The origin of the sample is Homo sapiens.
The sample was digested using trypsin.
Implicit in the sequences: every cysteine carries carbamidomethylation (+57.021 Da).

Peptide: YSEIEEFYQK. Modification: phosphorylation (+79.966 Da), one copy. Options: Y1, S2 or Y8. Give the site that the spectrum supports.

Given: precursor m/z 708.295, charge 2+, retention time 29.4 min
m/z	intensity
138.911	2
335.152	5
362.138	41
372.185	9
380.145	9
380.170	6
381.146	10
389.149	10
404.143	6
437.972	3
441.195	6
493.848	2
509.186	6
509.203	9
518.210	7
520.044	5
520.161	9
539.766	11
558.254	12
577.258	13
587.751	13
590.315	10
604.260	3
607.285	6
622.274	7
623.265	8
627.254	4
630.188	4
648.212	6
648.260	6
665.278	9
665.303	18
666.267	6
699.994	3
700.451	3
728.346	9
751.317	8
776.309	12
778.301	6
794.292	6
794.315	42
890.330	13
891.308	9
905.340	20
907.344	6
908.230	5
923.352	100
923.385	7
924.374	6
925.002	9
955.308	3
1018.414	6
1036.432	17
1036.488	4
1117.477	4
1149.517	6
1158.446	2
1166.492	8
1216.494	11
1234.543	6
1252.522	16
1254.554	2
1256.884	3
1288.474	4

Y8 fits y5+ at 794.315, y6+ at 923.352 and y7+ at 1036.432; the alternative, S2, fails to. The ions y5+ at 794.315, y6+ at 923.352 and y7+ at 1036.432 fit Y8 and not Y1. Localized to Y8: YSEIEEFY[Phospho]QK.

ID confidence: 0.99
Annotated peaks: 362.138 [b3-H2O+], 380.145 [b3+], 389.149 [y5-NH3++], 518.210 [y3+], 604.260 [b5-H2O+], 622.274 [b5+], 648.212 [internal EFY[Phospho]Q], 665.278 [y4+], 751.317 [b6+], 776.309 [y5-H2O+], 794.315 [y5+], 905.340 [y6-H2O+], 923.352 [y6+], 1018.414 [y7-H2O+], 1036.432 [y7+], 1252.522 [y9+]